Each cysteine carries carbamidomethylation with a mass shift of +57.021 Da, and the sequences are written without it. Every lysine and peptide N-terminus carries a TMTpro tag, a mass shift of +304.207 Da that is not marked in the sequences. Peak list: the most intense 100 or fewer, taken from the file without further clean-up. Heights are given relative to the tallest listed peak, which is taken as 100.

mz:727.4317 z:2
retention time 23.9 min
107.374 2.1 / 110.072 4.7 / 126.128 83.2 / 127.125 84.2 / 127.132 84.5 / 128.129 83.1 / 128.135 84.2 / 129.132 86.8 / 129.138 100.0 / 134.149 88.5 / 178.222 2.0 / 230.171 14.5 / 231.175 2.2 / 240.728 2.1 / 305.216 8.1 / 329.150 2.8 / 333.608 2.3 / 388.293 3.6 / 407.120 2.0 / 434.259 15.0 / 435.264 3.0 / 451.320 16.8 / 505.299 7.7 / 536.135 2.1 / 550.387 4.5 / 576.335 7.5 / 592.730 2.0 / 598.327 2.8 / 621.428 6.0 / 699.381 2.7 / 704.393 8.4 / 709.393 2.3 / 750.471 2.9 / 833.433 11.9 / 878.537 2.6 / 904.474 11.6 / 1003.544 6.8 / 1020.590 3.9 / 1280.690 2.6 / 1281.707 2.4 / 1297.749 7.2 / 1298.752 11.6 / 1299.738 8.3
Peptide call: EAAQEAVK, confident
Elemental formula: C51[13C]14H110N12[15N]4O20; Precursor mass error: +3.8 ppm; Bond coverage: 7 of 7; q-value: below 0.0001
Fragment matches: reporter ion (129.138), reporter ion (134.149), reporter ion (129.132), reporter ion (127.132), reporter ion (127.125), reporter ion (128.135), reporter ion (126.128), reporter ion (128.129), y1 (451.320), b1 (434.259), b5 (833.433), b6 (904.474), b4 (704.393), intact tag (305.216), b2 (505.299), b3 (576.335), b7 (1003.544), y3 (621.428), y2 (550.387), y7 (1020.590), b1 M+1 (435.264), y4 (750.471), y5 (878.537)

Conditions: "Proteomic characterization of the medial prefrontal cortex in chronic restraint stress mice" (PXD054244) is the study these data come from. The sample was prepared from Mus musculus. Experimental condition: material: medial prefrontal cortex. For digestion, trypsin was used. MS/MS acquired on Orbitrap Fusion Lumos.